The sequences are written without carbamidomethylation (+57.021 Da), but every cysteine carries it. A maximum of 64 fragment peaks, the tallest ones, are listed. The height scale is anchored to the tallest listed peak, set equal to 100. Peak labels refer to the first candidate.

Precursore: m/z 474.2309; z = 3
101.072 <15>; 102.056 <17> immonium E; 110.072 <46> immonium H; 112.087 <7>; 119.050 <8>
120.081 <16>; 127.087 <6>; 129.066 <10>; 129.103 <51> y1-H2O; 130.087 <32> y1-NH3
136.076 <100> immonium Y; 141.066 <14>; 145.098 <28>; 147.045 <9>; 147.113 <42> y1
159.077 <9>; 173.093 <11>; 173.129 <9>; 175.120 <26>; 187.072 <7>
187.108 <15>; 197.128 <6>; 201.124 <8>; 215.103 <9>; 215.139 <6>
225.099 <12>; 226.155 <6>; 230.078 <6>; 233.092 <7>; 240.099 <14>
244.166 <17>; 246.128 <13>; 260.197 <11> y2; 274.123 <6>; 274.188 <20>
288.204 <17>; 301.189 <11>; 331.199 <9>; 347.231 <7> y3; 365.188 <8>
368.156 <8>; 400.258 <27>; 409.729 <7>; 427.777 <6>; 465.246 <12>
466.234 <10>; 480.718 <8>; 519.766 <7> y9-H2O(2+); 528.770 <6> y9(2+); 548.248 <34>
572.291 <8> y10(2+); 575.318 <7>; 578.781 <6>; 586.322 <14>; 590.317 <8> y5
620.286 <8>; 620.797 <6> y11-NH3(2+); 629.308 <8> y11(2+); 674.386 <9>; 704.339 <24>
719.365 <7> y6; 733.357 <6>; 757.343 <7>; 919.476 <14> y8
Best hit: YNSHSLENESIK
Confidence: 0.90
Modifications: none
Error: +5.5 ppm
Share of listed intensity explained: 40%
Bonds covered: 9 of 11
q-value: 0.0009
Measured neutral mass: 1419.671 Da

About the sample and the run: Organism: Homo sapiens. Sample conditions: time: 7 h; method: label-free. Protease used: trypsin. Fragmented by HCD.